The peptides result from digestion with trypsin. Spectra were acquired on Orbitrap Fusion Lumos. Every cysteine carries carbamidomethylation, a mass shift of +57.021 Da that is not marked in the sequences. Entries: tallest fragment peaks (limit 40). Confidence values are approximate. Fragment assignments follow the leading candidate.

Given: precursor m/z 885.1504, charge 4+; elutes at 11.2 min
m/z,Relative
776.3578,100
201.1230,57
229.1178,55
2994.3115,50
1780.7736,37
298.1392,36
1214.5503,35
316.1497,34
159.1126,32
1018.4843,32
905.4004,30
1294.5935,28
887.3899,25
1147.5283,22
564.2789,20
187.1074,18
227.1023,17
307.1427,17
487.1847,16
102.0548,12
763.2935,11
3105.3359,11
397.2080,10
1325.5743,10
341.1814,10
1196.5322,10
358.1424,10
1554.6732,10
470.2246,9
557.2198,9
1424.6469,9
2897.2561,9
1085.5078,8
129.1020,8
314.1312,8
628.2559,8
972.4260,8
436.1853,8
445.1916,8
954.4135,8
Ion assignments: 307.1427 y2, 436.1853 y3, 564.2789 y4, 776.3578 y6, 905.4004 y7, 1018.4843 y8, 1147.5283 y9, 1294.5935 y10, 1554.6732 y12, 1780.7736 y14, 2897.2561 y24, 2994.3115 y25, 229.1178 b2, 316.1497 b3, 129.1020 y1-H2O, 887.3899 y7-H2O, 3105.3359 y26-H2O, 298.1392 b3-H2O, 397.2080 b4-H2O, 201.1230 a2, 159.1126 internal-SV-CO, 187.1074 internal-SV, 227.1023 internal-EP, 314.1312 internal-EPS, 341.1814 internal-PDK, 358.1424 internal-PEM, 445.1916 internal-ESVE, 470.2246 internal-EPDK, 487.1847 internal-EPEM, 557.2198 internal-PSENE, 628.2559 internal-PSENEA, 763.2935 internal-PEMEFE, 102.0548 imm. E
Shortlist:
1) VESVEPSENEASKELEPEMEFEIEPDKECK [very likely, 90%]
Molecular formula: C149H233N35O60S2
Monoisotopic mass: 3536.5698 Da
Precursor mass error: +0.7 ppm
Cleavages seen: 14 of 29
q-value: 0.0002
Neutral mass: 3536.572 Da
Order not fixed by the main ion series: V1-E2, V4-E5, S7-E16, P17-E18, M19-E20, P25-D26, C29-K30